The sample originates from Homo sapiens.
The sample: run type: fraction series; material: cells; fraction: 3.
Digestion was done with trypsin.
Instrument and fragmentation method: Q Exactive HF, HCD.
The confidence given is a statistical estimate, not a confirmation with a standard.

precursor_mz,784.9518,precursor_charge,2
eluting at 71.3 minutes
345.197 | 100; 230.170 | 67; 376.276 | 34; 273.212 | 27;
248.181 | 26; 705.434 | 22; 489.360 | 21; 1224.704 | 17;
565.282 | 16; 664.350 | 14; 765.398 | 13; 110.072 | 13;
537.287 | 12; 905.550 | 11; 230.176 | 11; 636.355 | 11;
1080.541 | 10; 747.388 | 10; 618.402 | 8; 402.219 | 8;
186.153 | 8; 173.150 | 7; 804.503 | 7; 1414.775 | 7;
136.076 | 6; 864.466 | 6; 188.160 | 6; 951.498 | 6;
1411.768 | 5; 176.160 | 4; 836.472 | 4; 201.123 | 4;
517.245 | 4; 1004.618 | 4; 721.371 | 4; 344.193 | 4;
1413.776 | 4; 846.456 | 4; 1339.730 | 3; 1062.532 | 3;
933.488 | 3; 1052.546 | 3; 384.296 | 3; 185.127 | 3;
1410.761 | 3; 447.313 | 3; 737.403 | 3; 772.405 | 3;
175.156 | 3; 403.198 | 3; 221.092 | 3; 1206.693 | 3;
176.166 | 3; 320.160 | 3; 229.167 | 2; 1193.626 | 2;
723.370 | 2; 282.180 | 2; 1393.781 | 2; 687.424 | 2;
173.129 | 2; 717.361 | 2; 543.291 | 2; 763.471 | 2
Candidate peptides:
1) [TMT6plex]-AYEASLSEIK[TMT6plex] (very high, 98%)
Mods: a TMT 6/10/11-plex tag on the N-terminus and a TMT 6/10/11-plex tag on K10 | Chemical formula: C65[13C]8H119N13[15N]2O22 | Error: +1.7 ppm | From protein: Microtubule-associated tumor suppressor 1 (MTUS1, Q9ULD2) | Protein positions: 1065-1074
What each peak is: y_1 = 376.276, y_2 = 489.360, y_3 = 618.402, y_4 = 705.434, y_6 = 905.550, b_4 = 664.350, b_6 = 864.466, b_7 = 951.498, b_8 = 1080.541, b_9 = 1193.626, y_4-H2O = 687.424, b_6-H2O = 846.456, b_7-H2O = 933.488, b_8-H2O = 1062.532, a_1 = 273.212, a_4 = 636.355, a_6 = 836.472, a_8 = 1052.546, Imm-Y = 136.076, tag ion = 230.170